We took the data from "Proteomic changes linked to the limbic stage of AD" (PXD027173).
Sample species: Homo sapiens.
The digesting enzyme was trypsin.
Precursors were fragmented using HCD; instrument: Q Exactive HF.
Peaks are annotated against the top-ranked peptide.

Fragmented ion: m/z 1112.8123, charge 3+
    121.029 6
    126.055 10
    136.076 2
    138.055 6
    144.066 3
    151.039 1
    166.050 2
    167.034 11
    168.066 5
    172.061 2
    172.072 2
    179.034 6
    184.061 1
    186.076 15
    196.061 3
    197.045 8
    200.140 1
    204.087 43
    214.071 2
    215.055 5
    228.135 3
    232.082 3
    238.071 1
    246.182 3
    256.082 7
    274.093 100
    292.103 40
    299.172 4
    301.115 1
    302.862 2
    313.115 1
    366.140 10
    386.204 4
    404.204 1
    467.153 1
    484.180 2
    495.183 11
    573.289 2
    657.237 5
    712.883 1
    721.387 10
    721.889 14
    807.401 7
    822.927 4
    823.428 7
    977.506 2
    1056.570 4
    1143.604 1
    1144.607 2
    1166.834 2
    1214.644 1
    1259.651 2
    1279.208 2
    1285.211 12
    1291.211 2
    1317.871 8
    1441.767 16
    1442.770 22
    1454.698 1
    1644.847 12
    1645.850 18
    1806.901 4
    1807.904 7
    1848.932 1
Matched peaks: no ion series assigned
Assignment: not identified
Observed mass: 3335.415 Da